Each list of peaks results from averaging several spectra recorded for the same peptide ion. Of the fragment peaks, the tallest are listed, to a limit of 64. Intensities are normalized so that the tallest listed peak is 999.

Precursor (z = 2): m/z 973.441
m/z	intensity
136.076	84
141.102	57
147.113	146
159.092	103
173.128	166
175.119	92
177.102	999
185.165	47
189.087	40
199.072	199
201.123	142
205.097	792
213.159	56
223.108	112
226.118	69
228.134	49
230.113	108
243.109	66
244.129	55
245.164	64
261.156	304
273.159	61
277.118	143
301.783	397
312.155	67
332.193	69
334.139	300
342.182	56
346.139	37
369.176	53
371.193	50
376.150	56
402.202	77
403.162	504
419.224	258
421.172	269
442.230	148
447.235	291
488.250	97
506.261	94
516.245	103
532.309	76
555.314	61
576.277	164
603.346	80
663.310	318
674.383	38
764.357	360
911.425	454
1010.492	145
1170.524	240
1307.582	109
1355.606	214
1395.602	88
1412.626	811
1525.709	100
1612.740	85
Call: GFESIGGQC(cam)VFTSEWNK
Confidence: very high, 99%
Modified residues: carbamidomethylation on C9; Chemical formula: C86H124N22O28S; Backbone bonds with an ion: 14 of 16; Protein match: DNA-cytosine methyltransferase (dcm, P0AED9); Stretches of unproven order: G1-F2, G7-Q8
Peak assignments: 147.11 (y1), 159.09 (Imm-W), 173.13 (int SI-28), 177.10 (a2), 189.09 (int TS), 201.12 (int SI), 205.10 (b2), 228.13 (int IGG), 243.11 (int GGQ), 244.13 (y2-17), 261.16 (y2), 277.12 (int FE), 334.14 (b3), 403.16 (b4-18), 421.17 (b4), 447.24 (y3), 516.25 (b5-18), 576.28 (y4), 663.31 (y5), 764.36 (y6), 911.43 (y7), 1010.49 (y8), 1170.52 (y9), 1355.61 (y11), 1395.60 (y12-17), 1412.63 (y12), 1525.71 (y13), 1612.74 (y14)

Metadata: The biological source of the sample is Escherichia coli. The data were collected using HCD fragmentation.